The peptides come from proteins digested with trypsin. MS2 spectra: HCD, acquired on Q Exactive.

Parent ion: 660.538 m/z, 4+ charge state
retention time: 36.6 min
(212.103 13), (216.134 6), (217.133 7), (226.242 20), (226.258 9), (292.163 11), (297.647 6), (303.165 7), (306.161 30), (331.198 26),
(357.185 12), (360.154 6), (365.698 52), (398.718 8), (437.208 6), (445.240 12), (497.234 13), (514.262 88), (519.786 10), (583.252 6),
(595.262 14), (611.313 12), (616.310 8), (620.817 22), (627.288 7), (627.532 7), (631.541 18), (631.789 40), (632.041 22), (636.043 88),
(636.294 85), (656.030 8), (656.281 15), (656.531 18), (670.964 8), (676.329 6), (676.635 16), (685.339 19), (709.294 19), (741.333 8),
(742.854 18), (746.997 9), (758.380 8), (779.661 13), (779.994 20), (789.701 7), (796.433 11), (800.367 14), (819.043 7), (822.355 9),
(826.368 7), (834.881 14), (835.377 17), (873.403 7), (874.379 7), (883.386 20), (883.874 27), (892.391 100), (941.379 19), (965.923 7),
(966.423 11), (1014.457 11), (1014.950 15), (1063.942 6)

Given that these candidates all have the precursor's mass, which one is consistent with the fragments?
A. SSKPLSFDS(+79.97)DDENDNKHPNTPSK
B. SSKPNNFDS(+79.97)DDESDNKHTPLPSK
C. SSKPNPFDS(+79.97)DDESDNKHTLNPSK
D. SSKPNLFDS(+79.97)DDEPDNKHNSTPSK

C (SSKPNPFDS(+79.97)DDESDNKHTLNPSK).

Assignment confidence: secure, 99%
Peak labels: internal-PN (212.10), y2-H2O (216.13), b6-NH3++ (297.65), b3 (303.17), b6++ (306.16), y3 (331.20), internal-PFD (360.15), y7++ (398.72), b8++ (437.21), y4 (445.24), b5-NH3 (497.23), b5 (514.26), y9++ (519.79), b6 (611.31), y11++ (620.82), precursor-H3PO4++++ (636.04), precursor-H3PO4++++ 13C (636.29), precursor-H2O++++ (656.03), precursor-NH3++++ (656.28), precursor-NH3++++ 13C (656.53), y12-H2O++ (676.33), y12++ (685.34), y18+++ (709.29), y13++ (742.85), b7 (758.38), y20+++ (779.66), y20+++ 13C (779.99), y7 (796.43), y14++ (800.37), y21+++ (822.36), y15-H3PO4++ (834.88), y15-H3PO4++ 13C (835.38), b8 (873.40), y15++ (883.87), y16-H3PO4++ (892.39), y16++ (941.38), y17-H3PO4++ (965.92), y17-H3PO4++ 13C (966.42), y18-H3PO4++ (1014.46), y18-H3PO4++ 13C (1014.95)